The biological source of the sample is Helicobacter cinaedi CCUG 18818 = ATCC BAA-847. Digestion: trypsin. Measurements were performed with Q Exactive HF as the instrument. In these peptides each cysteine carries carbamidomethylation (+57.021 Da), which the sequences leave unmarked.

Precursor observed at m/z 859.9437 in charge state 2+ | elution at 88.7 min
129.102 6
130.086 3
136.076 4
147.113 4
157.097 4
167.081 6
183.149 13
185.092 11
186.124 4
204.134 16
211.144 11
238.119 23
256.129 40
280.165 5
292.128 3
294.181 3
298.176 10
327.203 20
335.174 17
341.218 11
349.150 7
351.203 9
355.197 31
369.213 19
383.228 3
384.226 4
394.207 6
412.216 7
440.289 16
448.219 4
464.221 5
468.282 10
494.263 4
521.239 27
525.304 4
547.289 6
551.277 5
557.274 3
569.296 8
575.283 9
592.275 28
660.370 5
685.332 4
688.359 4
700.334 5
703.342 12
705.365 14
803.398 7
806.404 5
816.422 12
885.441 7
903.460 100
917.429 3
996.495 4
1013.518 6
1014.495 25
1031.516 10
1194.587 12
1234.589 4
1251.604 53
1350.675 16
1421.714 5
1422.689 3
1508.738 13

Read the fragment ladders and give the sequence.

Precursor m/z = 859.9437, charge = 2+, neutral mass = 1717.873 Da.

y ladder, starting at 19.018 for water plus a proton, read from the C-terminus:
y1 147.113: +128.095 = K
y2 204.134: +57.021 = G
y3 335.174: +131.040 = M
y4 464.221: +129.047 = E
y5 521.239: +57.018 = G
y6 592.275: +71.036 = A
y7 705.365: +113.090 = L/I
y8 806.404: +101.039 = T
y9 903.460: +97.056 = P
y10 1031.516: +128.056 = Q
y11 1194.587: +163.071 = Y
y12 1251.604: +57.017 = G
y13 1350.675: +99.071 = V
y14 1421.714: +71.039 = A
y15 1508.738: +87.024 = S
Interval from the last y ion to the full peptide (MH+): 210.14 = a gap, perhaps L/I + P

Reading from the N-terminal end, the b series starts at a proton (1.007):
b2 211.144: +210.137 = a gap, perhaps L/I + P
b3 298.176: +87.032 = S
b4 369.213: +71.037 = A
b5 468.282: +99.069 = V
b6 525.304: +57.022 = G
b7 688.359: +163.055 = Y
b8 816.422: +128.063 = Q

That gives {210.137}SAVGYQPTLAGEMGK; these steps do not settle the rest. Mass does not tell L from I, so L stands for either.

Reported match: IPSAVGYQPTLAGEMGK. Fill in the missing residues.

The gap of 210.137 is IP, calculated 210.137.
Calculated mass 1717.871 Da; observed 1717.873 Da.

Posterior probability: 0.99
Ion assignments: y1-H2O = 129.102, y1-NH3 = 130.086, immonium Y = 136.076, y1 = 147.113, int(VG) = 157.097, int(PS-H2O) = 167.081, a2 = 183.149, int(PS) = 185.092, y2-H2O = 186.124, y2 = 204.134, b2 = 211.144, int(PSA-H2O) = 238.119, int(PSA) = 256.129, b3-H2O = 280.165, int(YQ) = 292.128, b3 = 298.176, y3 = 335.174, a4 = 341.218, int(GYQ) = 349.150, b4-H2O = 351.203, int(PSAV) = 355.197, b4 = 369.213, int(PTLA) = 383.228, int(PSAVG) = 412.216, a5 = 440.289, int(VGYQ) = 448.219, y4 = 464.221, b5 = 468.282, y5 = 521.239, b6 = 525.304, int(PTLAGE) = 569.296, int(PSAVGY) = 575.283, y6 = 592.275, a7 = 660.370, b7 = 688.359, y7 = 705.365, y16 2+ = 803.398, y8 = 806.404, b8 = 816.422, y9-H2O = 885.441, y9 = 903.460, y10-H2O = 1013.518, y10-NH3 = 1014.495, y10 = 1031.516, y11 = 1194.587, y12-NH3 = 1234.589, y12 = 1251.604, y13 = 1350.675, y14 = 1421.714, y15 = 1508.738